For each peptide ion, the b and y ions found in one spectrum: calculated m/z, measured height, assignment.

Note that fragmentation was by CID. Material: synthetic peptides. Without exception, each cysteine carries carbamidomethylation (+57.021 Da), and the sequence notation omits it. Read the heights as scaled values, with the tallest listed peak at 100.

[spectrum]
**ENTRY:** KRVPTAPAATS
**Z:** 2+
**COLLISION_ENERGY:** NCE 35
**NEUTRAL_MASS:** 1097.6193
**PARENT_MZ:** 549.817
# m/z (Th),height,ion
207.10,6,y(2)
278.13,1,y(3)
285.20,3,b(2)
375.73,2,b(7)++
384.27,6,b(3)
411.25,13,b(8)++
446.22,66,y(5)
481.32,1,b(4)
485.77,3,y(10)++
497.30,100,b(10)++
517.26,8,y(6)
582.37,2,b(5)
618.31,1,y(7)
653.41,40,b(6)
715.36,5,y(8)
750.46,2,b(7)
814.43,3,y(9)
821.50,7,b(8)
892.54,18,b(9)
970.53,4,y(10)

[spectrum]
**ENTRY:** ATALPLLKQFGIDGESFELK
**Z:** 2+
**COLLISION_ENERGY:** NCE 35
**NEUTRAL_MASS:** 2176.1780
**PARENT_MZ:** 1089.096
# m/z (Th),height,ion
357.21,3,b(4)
389.24,3,y(3)
454.27,3,b(5)
536.31,5,y(4)
542.33,3,b(10)++
547.77,2,y(10)++
567.35,12,b(6)
621.31,2,y(11)++
623.34,14,y(5)
627.38,4,b(12)++
680.43,15,b(7)
684.90,8,b(13)++
685.34,4,y(12)++
713.41,3,b(14)++
749.38,7,y(13)++
752.38,9,y(6)
777.93,4,b(15)++
805.92,6,y(14)++
808.53,13,b(8)
809.40,100,y(7)
821.45,8,b(16)++
862.47,6,y(15)++
910.99,79,y(16)++
924.43,63,y(8)
936.59,23,b(9)
959.50,20,b(18)++
967.54,20,y(17)++
1003.05,11,y(18)++
1016.04,26,b(19)++
1037.52,17,y(9)
1053.58,17,y(19)++
1094.54,7,y(10)
1140.68,5,b(11)
1241.60,37,y(11)
1253.76,25,b(12)
1368.79,59,b(13)
1369.66,49,y(12)
1425.81,6,b(14)
1497.76,38,y(13)
1554.85,10,b(15)
1610.84,6,y(14)
1641.88,2,b(16)
1723.93,2,y(15)
1788.95,4,b(17)
1820.98,32,y(16)
1918.00,7,b(18)
1934.06,3,y(17)

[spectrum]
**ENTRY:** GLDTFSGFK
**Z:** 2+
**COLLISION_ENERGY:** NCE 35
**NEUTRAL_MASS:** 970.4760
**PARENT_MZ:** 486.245
# m/z (Th),height,ion
147.11,1,y(1)
171.11,26,b(2)
219.62,2,y(4)++
286.14,15,b(3)
294.18,2,y(2)
351.20,8,y(3)
387.19,23,b(4)
401.19,6,y(7)++
438.23,15,y(4)
457.73,3,y(8)++
534.26,7,b(5)
585.30,29,y(5)
621.29,4,b(6)
678.31,1,b(7)
686.35,24,y(6)
801.38,100,y(7)
825.38,7,b(8)

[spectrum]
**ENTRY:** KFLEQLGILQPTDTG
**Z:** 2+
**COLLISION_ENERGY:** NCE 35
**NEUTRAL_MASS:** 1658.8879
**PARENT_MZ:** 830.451
# m/z (Th),height,ion
490.21,59,y(5)
518.30,2,b(4)
618.27,18,y(6)
646.36,3,b(5)
684.90,2,b(12)++
731.36,16,y(7)
742.41,10,b(13)++
759.44,12,b(6)
792.94,19,b(14)++
816.46,3,b(7)
844.44,2,y(8)
901.46,9,y(9)
929.55,33,b(8)
1014.55,4,y(10)
1042.63,39,b(9)
1142.61,3,y(11)
1170.69,100,b(10)
1271.65,2,y(12)
1368.79,2,b(12)

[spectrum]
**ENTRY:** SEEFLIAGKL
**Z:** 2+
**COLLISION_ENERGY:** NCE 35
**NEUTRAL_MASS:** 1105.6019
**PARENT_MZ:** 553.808
# m/z (Th),height,ion
217.08,22,b(2)
260.20,10,y(2)
317.22,35,y(3)
346.12,13,b(3)
388.26,72,y(4)
445.77,2,y(8)++
488.26,15,b(9)++
493.19,16,b(4)
501.34,44,y(5)
510.29,3,y(9)++
606.28,50,b(5)
614.42,19,y(6)
719.36,100,b(6)
761.49,25,y(7)
790.40,41,b(7)
847.42,18,b(8)
890.53,46,y(8)
975.51,53,b(9)

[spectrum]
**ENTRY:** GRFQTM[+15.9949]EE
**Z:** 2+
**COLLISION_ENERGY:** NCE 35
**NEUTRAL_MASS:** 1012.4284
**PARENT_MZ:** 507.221
# m/z (Th),height,ion
148.06,6,y(1)
214.13,14,b(2)
277.10,25,y(2)
361.20,2,b(3)
424.14,48,y(3)
433.69,49,b(7)++
489.26,100,b(4)
525.19,40,y(4)
590.30,29,b(5)
653.24,2,y(5)
737.34,89,b(6)
800.31,11,y(6)
866.38,43,b(7)

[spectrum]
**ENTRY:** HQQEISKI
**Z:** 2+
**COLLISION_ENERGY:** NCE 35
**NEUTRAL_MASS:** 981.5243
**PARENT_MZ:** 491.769
# m/z (Th),height,ion
260.20,24,y(2)
262.12,4,b(4)++
266.12,31,b(2)
295.18,4,y(5)++
318.66,3,b(5)++
347.23,35,y(3)
359.21,12,y(6)++
362.17,24,b(6)++
394.18,9,b(3)
423.24,13,y(7)++
426.22,68,b(7)++
460.31,41,y(4)
523.23,23,b(4)
589.36,7,y(5)
636.31,100,b(5)
717.41,28,y(6)
723.34,97,b(6)
845.47,28,y(7)
851.44,12,b(7)

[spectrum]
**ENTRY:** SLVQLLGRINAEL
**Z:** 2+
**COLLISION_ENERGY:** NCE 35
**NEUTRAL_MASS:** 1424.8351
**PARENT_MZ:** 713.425
# m/z (Th),height,ion
261.14,8,y(2)
300.19,2,b(3)
332.18,8,y(3)
358.21,1,y(6)++
428.25,6,b(4)
443.26,2,y(8)++
446.22,17,y(4)
490.82,2,b(9)++
499.80,3,y(9)++
541.33,13,b(5)
547.84,14,b(10)++
559.31,18,y(5)
563.83,5,y(10)++
583.36,46,b(11)++
613.37,16,y(11)++
647.88,100,b(12)++
654.42,29,b(6)
669.91,22,y(12)++
772.43,43,y(7)
867.54,31,b(8)
885.52,23,y(8)
980.63,60,b(9)
998.60,8,y(9)
1094.67,35,b(10)
1126.66,4,y(10)
1165.71,47,b(11)
1225.73,3,y(11)
1294.75,2,b(12)

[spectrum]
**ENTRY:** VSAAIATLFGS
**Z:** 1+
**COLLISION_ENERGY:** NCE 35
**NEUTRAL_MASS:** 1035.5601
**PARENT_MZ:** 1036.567
# m/z (Th),height,ion
442.27,3,b(5)
513.30,4,b(6)
524.27,7,y(5)
595.31,7,y(6)
614.35,14,b(7)
708.39,6,y(7)
727.43,63,b(8)
779.43,1,y(8)
850.47,4,y(9)
874.50,100,b(9)
931.52,100,b(10)
937.50,3,y(10)

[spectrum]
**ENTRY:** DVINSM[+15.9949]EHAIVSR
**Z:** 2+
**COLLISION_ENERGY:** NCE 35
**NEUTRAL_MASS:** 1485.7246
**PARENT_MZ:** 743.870
# m/z (Th),height,ion
215.10,3,b(2)
262.15,21,y(2)
328.19,6,b(3)
341.70,1,y(6)++
361.22,40,y(3)
442.23,3,b(4)
471.70,2,b(8)++
474.30,36,y(4)
479.74,5,y(8)++
523.26,13,y(9)++
529.26,6,b(5)
545.34,42,y(5)
563.76,7,b(10)++
580.28,44,y(10)++
613.30,2,b(11)++
636.82,100,y(11)++
656.81,2,b(12)++
676.30,3,b(6)
682.40,40,y(6)
686.36,28,y(12)++
805.34,3,b(7)
811.44,28,y(7)
942.40,17,b(8)
958.48,17,y(8)
1013.44,23,b(9)
1045.51,32,y(9)
1126.52,38,b(10)
1159.55,36,y(10)
1225.59,27,b(11)
1272.64,5,y(11)
1312.62,4,b(12)

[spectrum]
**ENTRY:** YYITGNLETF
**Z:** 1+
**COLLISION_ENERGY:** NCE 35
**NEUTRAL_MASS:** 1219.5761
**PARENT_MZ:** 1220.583
# m/z (Th),height,ion
396.18,3,y(3)
440.22,4,b(3)
509.26,3,y(4)
541.27,7,b(4)
598.29,14,b(5)
623.30,3,y(5)
680.33,14,y(6)
712.33,30,b(6)
781.37,53,y(7)
825.41,63,b(7)
894.46,36,y(8)
954.46,82,b(8)
1055.50,100,b(9)
1057.52,4,y(9)

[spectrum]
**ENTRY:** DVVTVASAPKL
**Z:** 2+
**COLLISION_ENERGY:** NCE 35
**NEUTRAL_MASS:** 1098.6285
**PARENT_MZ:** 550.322
# m/z (Th),height,ion
215.10,34,b(2)
260.20,5,y(2)
314.17,26,b(3)
343.22,8,y(7)++
357.25,81,y(3)
393.74,2,y(8)++
415.22,24,b(4)
428.29,55,y(4)
443.27,50,y(9)++
484.77,21,b(10)++
492.81,73,y(10)++
514.29,37,b(5)
515.32,69,y(5)
585.32,37,b(6)
586.36,100,y(6)
672.36,38,b(7)
685.42,31,y(7)
743.39,33,b(8)
786.47,85,y(8)
840.45,4,b(9)
885.54,83,y(9)
968.54,13,b(10)

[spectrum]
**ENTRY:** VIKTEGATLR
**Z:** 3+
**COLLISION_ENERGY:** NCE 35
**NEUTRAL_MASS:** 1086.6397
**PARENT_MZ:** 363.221
# m/z (Th),height,ion
175.12,2,y(1)
195.13,2,y(3)++
213.16,10,b(2)
286.18,3,b(5)++
288.20,5,y(2)
314.69,1,b(6)++
341.25,3,b(3)
350.21,4,b(7)++
389.25,10,y(3)
400.73,2,b(8)++
438.25,100,y(8)++
460.29,2,y(4)
494.79,35,y(9)++
517.31,3,y(5)
571.34,1,b(5)
628.37,1,b(6)
747.40,2,y(7)